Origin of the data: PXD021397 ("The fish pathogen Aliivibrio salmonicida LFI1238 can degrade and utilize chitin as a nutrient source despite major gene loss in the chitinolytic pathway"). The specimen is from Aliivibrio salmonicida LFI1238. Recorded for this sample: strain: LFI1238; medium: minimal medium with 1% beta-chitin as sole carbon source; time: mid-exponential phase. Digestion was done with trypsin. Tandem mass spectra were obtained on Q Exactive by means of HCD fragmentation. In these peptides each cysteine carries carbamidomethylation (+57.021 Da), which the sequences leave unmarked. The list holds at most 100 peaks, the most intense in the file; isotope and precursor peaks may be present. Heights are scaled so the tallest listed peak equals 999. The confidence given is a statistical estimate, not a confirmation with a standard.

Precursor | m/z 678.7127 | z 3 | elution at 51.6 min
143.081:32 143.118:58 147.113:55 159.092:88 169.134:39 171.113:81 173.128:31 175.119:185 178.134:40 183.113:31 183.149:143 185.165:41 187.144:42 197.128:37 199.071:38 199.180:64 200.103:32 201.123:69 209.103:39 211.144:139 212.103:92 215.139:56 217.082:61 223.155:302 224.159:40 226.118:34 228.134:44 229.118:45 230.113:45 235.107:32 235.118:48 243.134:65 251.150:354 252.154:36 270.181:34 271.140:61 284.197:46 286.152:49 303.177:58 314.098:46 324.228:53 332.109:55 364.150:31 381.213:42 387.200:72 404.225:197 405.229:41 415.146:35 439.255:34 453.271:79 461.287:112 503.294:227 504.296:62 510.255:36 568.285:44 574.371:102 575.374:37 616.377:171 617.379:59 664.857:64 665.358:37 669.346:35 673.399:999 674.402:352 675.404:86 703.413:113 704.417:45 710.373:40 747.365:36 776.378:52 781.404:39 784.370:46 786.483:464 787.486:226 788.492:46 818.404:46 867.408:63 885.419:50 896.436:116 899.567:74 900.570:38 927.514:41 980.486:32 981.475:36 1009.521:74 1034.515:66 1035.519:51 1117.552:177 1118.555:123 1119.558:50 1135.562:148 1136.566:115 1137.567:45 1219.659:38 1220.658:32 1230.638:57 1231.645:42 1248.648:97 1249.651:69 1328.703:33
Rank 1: HIPIIETDDTLIGLVTQR [confident, 99%]
Molecular formula: C90H152N24O29; Matched intensity: 80%; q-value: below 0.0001; Protein match: CBS domain-containing protein (VSAL_I2437, B6EK67); Location: 35-52; Protein's organism: Aliivibrio salmonicida; Precursor neutral mass: 2033.116 Da; Order taken from the database: H1-I2, P3-I4, T7-D9
Fragment assignments: int. IG-CO at 143.118 | int. IG at 171.113 | int. VT-CO at 173.128 | y1 at 175.119 | int. VT-H2O at 183.113 | int. IP-CO at 183.149 | int. TL-CO at 187.144 | int. TL-H2O at 197.128 | int. TD-H2O at 199.071 | int. VT at 201.123 | int. IP at 211.144 | int. TQ-H2O at 212.103 | int. TL at 215.139 | int. TD at 217.082 | a2 at 223.155 | a2 iso1 at 224.159 | int. TQ at 230.113 | int. IE at 243.134 | b2 at 251.150 | b2 iso1 at 252.154 | int. GLV at 270.181 | int. LIG at 284.197 | y2-NH3 at 286.152 | y2 at 303.177 | int. TDD-H2O at 314.098 | int. IPI at 324.228 | int. TDD at 332.109 | y3-NH3 at 387.200 | y3 at 404.225 | y3 iso1 at 405.229 | int. PIIE at 453.271 | b4 at 461.287 | y4 at 503.294 | y4 iso1 at 504.296 | b10^2+ at 568.285 | b5 at 574.371 | b5 iso1 at 575.374 | y5 at 616.377 | y5 iso1 at 617.379 | int. PIIETD at 669.346 | y6 at 673.399 | y6 iso1 at 674.402 | y6 iso2 at 675.404 | b6 at 703.413 | b6 iso1 at 704.417 | y7 at 786.483 | y7 iso1 at 787.486 | y7 iso2 at 788.492 | y8 at 899.567 | y8 iso1 at 900.570 | b9 at 1034.515 | b9 iso1 at 1035.519 | b10-H2O at 1117.552 | b10-H2O iso1 at 1118.555 | b10-H2O iso2 at 1119.558 | b10 at 1135.562 | b10 iso1 at 1136.566 | b10 iso2 at 1137.567 | a11 at 1220.658 | b11-H2O at 1230.638 | b11-H2O iso1 at 1231.645 | b11 at 1248.648 | b11 iso1 at 1249.651
Probably co-isolated: AAQIAEYAPLIDASIEYAK/3 at m/z 679.69, with b2 at 143.081 | y1 at 147.113 | b3 at 271.140 | y3 at 381.213 | y4 at 510.255 | y6 at 710.373 | b7 at 747.365 | y7 at 781.404 | b8 at 818.404 | y8 at 896.436 | y9 at 1009.521 | y11 at 1219.659